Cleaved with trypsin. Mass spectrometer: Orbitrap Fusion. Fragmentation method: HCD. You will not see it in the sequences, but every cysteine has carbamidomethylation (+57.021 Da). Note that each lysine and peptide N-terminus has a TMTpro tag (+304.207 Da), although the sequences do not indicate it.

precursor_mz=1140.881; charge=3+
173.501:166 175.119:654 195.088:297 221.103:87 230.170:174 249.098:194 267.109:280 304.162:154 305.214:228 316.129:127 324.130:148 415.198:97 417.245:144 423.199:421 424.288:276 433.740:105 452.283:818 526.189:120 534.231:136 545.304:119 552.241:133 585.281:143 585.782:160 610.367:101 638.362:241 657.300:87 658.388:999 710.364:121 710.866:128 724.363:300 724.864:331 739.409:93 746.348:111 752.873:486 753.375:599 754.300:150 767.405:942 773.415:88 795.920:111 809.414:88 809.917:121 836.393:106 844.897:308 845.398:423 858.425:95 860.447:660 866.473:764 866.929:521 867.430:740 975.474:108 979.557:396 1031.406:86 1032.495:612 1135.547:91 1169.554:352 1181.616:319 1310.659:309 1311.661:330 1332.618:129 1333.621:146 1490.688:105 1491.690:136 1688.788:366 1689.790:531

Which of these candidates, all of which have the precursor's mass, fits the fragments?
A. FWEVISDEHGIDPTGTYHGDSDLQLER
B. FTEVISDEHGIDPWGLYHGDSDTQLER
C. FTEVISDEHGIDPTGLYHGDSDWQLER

It's A: FWEVISDEHGIDPTGTYHGDSDLQLER. The b and y ion matches total 26 for A, 7 for B and 6 for C.

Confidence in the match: 0.99
Annotated peaks:
- y1+, 175.119
- y2+, 304.162
- y3+, 417.245
- y4+, 545.304
- y5+, 658.388
- y6+, 773.415
- y7+, 860.447
- y8+, 975.474
- y9+, 1032.495
- y10+, 1169.554
- y10++, 585.281
- y11+, 1332.618
- y13+, 1490.688
- y15+, 1688.788
- y15++, 844.897
- b1+, 452.283
- b2+, 638.362
- b3+, 767.405
- b4+, 866.473
- b5+, 979.557
- b7+, 1181.616
- b8+, 1310.659
- b9++, 724.363
- b10++, 752.873
- b11++, 809.414
- b12++, 866.929
- a1+, 424.288
- a2+, 610.367
- a3+, 739.409
- internal-HG, 195.088
- internal-EH-H2O, 249.098
- internal-EH, 267.109
- internal-WE, 316.129
- internal-EHG, 324.130
- internal-WEV, 415.198
- internal-HGID, 423.199
- internal-PTGTYH, 657.300
- cleaved tag, 305.214
- y10++ M+1, 585.782
- b9++ M+1, 724.864
- b10++ M+1, 753.375
- b11++ M+1, 809.917
- y15++ M+1, 845.398
- b12++ M+1, 867.430
- b8+ M+1, 1311.661
- y11+ M+1, 1333.621
- y13+ M+1, 1491.690
- y15+ M+1, 1689.790